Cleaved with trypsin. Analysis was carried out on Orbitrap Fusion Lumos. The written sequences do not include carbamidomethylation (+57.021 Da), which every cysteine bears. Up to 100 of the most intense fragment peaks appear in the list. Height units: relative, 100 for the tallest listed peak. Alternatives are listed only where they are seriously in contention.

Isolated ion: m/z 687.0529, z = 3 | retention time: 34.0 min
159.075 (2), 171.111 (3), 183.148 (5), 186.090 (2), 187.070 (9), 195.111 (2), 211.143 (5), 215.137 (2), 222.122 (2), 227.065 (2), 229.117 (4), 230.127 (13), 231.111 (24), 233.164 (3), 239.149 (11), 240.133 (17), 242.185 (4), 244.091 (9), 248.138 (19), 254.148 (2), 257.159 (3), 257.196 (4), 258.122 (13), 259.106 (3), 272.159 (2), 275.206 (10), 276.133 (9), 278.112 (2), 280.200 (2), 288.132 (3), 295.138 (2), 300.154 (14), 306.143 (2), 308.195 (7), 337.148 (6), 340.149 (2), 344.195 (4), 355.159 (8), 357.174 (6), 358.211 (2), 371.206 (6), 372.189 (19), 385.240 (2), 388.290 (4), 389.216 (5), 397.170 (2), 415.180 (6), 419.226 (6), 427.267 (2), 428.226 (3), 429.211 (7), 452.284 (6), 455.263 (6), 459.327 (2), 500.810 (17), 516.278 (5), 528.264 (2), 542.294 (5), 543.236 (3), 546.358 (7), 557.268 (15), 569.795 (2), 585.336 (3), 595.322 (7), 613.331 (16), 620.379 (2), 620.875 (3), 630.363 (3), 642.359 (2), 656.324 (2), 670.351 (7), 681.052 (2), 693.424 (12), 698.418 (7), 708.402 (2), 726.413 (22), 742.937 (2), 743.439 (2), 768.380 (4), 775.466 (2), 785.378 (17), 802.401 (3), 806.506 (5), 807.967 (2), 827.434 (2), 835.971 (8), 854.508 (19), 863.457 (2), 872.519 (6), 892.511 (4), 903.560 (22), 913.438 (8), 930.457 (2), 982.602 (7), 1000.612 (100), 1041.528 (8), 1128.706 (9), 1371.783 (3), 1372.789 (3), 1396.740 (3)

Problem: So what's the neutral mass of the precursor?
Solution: Take the m/z, subtract 1.00728, multiply what remains by 3, and you get 2058.137 Da.

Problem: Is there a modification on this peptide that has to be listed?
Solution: The answer is no.

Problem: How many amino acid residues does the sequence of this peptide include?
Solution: The peptide has 18 residues.

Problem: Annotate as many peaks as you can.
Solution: 275.206 y2, 388.290 y3, 459.327 y4, 546.358 y5, 693.424 y6, 806.506 y7, 903.560 y8, 452.284 y8++, 1000.612 y9, 500.810 y9++, 1128.706 y10, 1371.783 y12, 742.937 y13++, 835.971 y15++, 892.511 y16++, 276.133 b2, 389.216 b3, 257.196 y2-H2O, 982.602 y9-H2O, 620.379 y11-NH3++, 258.122 b2-H2O, 259.106 b2-NH3, 371.206 b3-H2O, 372.189 b3-NH3, 428.226 b4-H2O, 429.211 b4-NH3, 557.268 b5-H2O, 670.351 b6-H2O, 785.378 b7-H2O, 913.438 b8-H2O, 1041.528 b9-H2O, 569.795 b10-H2O++, 827.434 b15-H2O++, 248.138 a2, 681.052 precursor-H2O+++, 159.075 SA internal, 171.111 LG internal, 183.148 PI-CO internal, 187.070 GE internal, 195.111 PP internal, 211.143 PI internal, 229.117 ID internal, 242.185 IK internal, 244.091 DQ internal, 254.148 SAI-H2O internal, 257.159 QK internal, 272.159 SAI internal, 288.132 FSA-H2O internal, 300.154 LGE internal, 306.143 FSA internal, 308.195 PPI internal, 357.174 IDQ internal, 358.211 PIF internal, 415.180 GEID internal, 419.226 IFSA internal, 455.263 PPIF internal, 516.278 PIFSA internal, 542.294 PPIFS internal, 613.331 PPIFSA internal, 620.875 y11-NH3++ iso1, 743.439 y13++ iso1, 1372.789 y12 iso1

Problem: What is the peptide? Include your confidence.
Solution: QFLGEIDQKPPIFSAIKK
Probability correct: 99%
Could also be: none in contention

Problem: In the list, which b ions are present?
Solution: b2 and b3.

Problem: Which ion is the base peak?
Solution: Identity of m/z 1000.612: y9 - the last 9 residues (PPIFSAIKK), charge 1+.